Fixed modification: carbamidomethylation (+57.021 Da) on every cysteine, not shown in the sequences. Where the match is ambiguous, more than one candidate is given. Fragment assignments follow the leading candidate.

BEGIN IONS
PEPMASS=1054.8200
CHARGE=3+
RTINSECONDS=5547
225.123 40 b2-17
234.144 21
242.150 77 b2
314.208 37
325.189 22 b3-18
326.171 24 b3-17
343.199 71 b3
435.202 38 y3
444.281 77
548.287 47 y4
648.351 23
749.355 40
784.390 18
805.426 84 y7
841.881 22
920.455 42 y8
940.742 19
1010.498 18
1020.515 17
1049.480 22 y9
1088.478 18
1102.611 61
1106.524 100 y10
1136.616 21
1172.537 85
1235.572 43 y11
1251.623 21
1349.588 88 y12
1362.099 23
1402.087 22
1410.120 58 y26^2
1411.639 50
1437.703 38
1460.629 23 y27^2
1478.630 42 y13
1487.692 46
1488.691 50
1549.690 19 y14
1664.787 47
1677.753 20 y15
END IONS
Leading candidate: QLTPPEGSSKSEQDQAENEGEDSAVLMER at M+1
ID confidence: strong
Mods: none
Formula: C127H205N37O55S
Theoretical neutral mass: 3160.4102 Da
Matched intensity: 53%
Backbone bonds with an ion: 13 of 28
Order not shown by the fragments: Q1-L2, P4-D14, S23-V25, M27-R29

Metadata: Species sampled: Homo sapiens. Sample conditions: material: colon mucosa biopsy (sigmoid); clinical group: ulcerative colitis (non-inflamed tissue); method: nanoLC C18, Q Exactive Plus, positive DDA, label-free. Enzyme: trypsin. For these spectra the fragmentation method was HCD.